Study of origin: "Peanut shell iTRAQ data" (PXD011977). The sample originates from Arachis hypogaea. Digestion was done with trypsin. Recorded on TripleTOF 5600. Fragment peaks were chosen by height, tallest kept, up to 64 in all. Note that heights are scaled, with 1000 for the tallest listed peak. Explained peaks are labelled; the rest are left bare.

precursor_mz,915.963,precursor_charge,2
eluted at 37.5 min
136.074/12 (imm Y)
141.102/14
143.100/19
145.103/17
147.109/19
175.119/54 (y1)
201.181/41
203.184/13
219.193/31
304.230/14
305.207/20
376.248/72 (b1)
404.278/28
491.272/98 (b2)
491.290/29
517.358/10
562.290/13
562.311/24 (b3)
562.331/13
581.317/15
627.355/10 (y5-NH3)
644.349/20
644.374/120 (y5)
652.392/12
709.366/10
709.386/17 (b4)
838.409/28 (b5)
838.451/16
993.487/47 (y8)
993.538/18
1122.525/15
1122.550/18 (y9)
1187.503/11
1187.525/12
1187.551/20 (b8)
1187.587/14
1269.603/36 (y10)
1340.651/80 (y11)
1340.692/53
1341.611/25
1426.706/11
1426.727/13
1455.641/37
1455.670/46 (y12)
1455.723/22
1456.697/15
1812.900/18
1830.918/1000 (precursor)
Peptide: [+304.2054]-ADAFEYADQVLER 99%
Modifications: an iTRAQ 8-plex tag on the N-terminus
Chemical formula: C74[13C]7H123N20[15N]O27
Calculated monoisotopic mass: 1829.9102 Da
Matched intensity: 73%
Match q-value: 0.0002
Order taken from the database: Y6-D8, Q9-E12